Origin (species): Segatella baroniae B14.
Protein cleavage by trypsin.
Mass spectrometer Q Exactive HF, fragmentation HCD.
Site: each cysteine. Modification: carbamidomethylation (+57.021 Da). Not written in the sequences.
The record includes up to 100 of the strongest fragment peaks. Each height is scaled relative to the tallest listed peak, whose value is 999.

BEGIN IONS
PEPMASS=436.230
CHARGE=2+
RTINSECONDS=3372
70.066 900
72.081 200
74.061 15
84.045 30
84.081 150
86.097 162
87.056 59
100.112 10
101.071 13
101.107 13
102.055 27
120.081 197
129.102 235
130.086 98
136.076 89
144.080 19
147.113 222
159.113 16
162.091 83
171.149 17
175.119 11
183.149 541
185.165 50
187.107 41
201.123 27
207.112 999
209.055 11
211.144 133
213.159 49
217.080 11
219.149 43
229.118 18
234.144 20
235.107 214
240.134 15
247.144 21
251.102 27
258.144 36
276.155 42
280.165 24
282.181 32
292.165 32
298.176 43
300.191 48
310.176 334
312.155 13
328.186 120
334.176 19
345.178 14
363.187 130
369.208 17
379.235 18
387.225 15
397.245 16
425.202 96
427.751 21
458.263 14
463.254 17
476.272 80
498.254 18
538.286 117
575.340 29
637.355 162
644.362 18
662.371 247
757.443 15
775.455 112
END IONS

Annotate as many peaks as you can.
y1 at 147.113; y2 at 310.176; y3 at 425.202; y4 at 538.286; y5 at 637.355; b2 at 235.107; b3 at 334.176; y1-18 at 129.102; y1-17 at 130.086; y2-18 at 292.165; a2 at 207.112; internal VL-28 at 185.165; internal LD-28 at 201.123; internal VL at 213.159; internal FV-28 at 219.149; internal LD at 229.118; internal FV at 247.144; internal VLD at 328.186; immonium V at 72.081; immonium K-17 at 84.081; immonium L/I at 86.097; immonium K at 101.107; immonium F at 120.081; immonium Y at 136.076

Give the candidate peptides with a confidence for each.
SFVLDYK
Confidence: 99%

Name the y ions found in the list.
y1, y2, y3, y4 and y5.

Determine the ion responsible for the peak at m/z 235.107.
m/z 235.107 is due to b2, that is, the first 2 residues (SF), charge 1+.

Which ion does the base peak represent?
The ion a2 accounts for m/z 207.112: the first 2 residues (SF), charge 1+, minus CO.